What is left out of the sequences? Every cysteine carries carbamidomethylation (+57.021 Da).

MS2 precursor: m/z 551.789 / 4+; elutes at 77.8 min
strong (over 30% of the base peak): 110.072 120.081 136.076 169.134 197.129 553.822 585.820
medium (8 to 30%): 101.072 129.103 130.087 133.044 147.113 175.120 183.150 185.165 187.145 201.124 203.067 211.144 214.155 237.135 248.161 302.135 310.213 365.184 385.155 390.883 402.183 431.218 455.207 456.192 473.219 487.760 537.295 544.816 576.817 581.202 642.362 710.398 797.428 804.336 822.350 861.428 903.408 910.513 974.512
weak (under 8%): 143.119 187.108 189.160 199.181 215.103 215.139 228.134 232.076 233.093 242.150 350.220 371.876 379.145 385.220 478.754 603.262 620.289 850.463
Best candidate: QICAFSDVLPVLSM[Oxidation]K[GG]HTK (99%)
Elemental formula: C96H158N26O29S2 | Backbone bonds with an ion: 13 of 17 | Source protein: Protein AAR2 homolog (AAR2, Q9Y312) | Organism: Homo sapiens | Measured neutral mass: 2203.127 Da | Order taken from the database: Q1-I2, S6-D7, S13-K15
Peak assignments:
* 169.134 = int(PV-CO)
* 585.820 = y9(2+)
* 120.081 = imm. F
* 197.129 = int(PV)
* 110.072 = imm. H
* 553.822 = y9-CH4SO(2+)
* 390.883 = y9(3+)
* 974.512 = y7
* 861.428 = y6
* 487.760 = y7(2+)
* 910.513 = y7-CH4SO
* 822.350 = b7
* 385.155 = b3-NH3
* 456.192 = b4-NH3
* 129.103 = y1-H2O
* 473.219 = b4
* 310.213 = int(VLP)
* 201.124 = int(LS)
* 576.817 = y9-H2O(2+)
* 804.336 = b7-H2O
* 248.161 = y2
* 147.113 = y1
* 537.295 = y8(2+)
* 797.428 = y6-CH4SO
* 302.135 = int(SDV)
* 130.087 = y1-NH3
* 642.362 = y10(2+)
* 211.144 = int(LP)
* 203.067 = int(SD)
* 710.398 = y5-CH4SO
* 133.044 = imm. C(cam)
* 903.408 = b8-H2O
* 455.207 = b4-H2O
* 183.150 = int(LP-CO)
* 402.183 = b3
* 214.155 = a2
* 101.072 = a1
* 431.218 = y6(2+)
* 187.108 = int(DV-CO)
* 620.289 = b5
* 385.220 = y3
* 242.150 = b2
* 215.103 = int(DV)
* 603.262 = b5-NH3
* 232.076 = int(CA)
* 379.145 = int(CAF)
* 478.754 = y7-H2O(2+)

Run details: This sample is of Homo sapiens origin. Recorded for this sample: strain: U2OS; material: cells; treatment: MG132 (proteasome inhibitor); dose: 10 µM; time: 4 h; medium: DMEM with 10% fetal bovine serum; extract: diGly (K-ε-GG) antibody enrichment; fraction: pool P2. Enzyme used for proteolysis: trypsin. Precursors were fragmented using HCD; instrument: Q Exactive.